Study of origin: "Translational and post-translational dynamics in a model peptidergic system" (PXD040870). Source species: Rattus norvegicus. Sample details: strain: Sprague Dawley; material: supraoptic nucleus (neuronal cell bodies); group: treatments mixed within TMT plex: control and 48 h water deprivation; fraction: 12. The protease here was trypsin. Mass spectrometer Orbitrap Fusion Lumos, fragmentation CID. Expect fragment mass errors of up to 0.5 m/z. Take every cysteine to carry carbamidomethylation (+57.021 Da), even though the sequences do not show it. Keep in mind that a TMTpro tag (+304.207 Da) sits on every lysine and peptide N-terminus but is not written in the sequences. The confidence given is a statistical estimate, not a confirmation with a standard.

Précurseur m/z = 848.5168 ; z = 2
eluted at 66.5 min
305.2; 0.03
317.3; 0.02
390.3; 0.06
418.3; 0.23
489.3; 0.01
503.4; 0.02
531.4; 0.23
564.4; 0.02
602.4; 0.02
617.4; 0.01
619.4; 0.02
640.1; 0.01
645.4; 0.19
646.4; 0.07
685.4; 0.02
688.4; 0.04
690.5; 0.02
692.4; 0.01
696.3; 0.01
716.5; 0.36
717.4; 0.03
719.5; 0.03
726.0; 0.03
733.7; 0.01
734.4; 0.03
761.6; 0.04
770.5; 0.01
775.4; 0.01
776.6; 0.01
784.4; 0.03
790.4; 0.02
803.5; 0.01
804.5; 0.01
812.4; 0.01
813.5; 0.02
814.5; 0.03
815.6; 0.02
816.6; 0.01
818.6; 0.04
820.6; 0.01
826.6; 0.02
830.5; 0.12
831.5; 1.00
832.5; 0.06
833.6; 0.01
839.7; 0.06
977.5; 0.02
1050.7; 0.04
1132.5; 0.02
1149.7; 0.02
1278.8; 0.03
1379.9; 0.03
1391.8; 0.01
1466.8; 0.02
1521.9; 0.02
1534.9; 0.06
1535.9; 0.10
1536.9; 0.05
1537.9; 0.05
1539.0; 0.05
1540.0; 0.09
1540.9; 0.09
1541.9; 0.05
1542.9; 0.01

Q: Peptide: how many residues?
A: Number of residues: 10.

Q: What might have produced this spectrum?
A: LKAEVTEAAR - very strong

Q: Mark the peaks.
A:
mz,ion
418.3,b1
839.7,p-H2O++
390.3,a1
1050.7,b4
761.6,b9++
1278.8,y9
726.0,b8++
1379.9,b7
690.5,b7++

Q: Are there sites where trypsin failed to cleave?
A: The peptide has 1, after K2.

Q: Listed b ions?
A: b1, b4, b7, b8 and b9.

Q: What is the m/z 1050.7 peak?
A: m/z 1050.7 is identified as b4, representing the first 4 residues (LKAE), charge 1+.

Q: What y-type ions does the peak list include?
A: y9.